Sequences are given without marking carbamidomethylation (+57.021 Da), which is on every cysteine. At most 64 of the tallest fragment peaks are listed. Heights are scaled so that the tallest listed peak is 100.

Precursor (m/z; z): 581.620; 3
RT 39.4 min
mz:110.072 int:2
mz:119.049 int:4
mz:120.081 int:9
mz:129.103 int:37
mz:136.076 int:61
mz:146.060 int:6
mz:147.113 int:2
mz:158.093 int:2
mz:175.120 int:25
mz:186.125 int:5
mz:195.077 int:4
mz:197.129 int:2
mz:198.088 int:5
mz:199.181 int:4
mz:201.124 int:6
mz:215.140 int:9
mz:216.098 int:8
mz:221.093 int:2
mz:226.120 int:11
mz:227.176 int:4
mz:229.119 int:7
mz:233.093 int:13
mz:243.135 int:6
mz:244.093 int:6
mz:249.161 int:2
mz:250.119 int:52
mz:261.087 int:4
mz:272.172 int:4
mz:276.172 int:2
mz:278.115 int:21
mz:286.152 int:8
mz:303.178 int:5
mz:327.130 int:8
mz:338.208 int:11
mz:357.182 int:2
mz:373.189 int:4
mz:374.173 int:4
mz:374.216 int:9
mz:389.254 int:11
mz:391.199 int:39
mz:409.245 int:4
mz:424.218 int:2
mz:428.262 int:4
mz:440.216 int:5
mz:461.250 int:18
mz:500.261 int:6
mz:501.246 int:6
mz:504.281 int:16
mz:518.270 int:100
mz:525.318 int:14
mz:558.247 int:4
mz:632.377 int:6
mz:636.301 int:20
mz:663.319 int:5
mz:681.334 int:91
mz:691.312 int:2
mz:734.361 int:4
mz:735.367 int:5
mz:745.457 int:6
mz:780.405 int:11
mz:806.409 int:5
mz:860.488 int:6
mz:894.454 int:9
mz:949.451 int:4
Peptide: NYILDQ[+0.9840]TNVYGSAQR [60%] / NYILDQTNVYGSAQR selected as M+1 [35%] / NYILDQTN[+0.9840]VYGSAQR [5%]
Taxon: Homo sapiens
Neutral mass: 1741.838 Da
Fragment ions (best match): imm(Y) 136.076 | y1-NH3 158.093 | y1 175.120 | internal-TN-H2O 198.088 | internal-IL-CO 199.181 | internal-LD-CO 201.124 | internal-TN 216.098 | internal-YG 221.093 | internal-IL 227.176 | internal-LD 229.119 | a2 250.119 | b2-NH3 261.087 | b2 278.115 | y2-NH3 286.152 | y2 303.178 | b3-H2O 373.189 | b3-NH3 374.173 | y3 374.216 | b3 391.199 | y4 461.250 | y5-H2O 500.261 | y5-NH3 501.246 | b4 504.281 | y5 518.270 | y6-H2O 663.319 | y6 681.334 | y7 780.405 | y8 894.454

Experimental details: Sample source (organism): Homo sapiens. The proteins underwent trypsin digestion. Fragmentation used: HCD.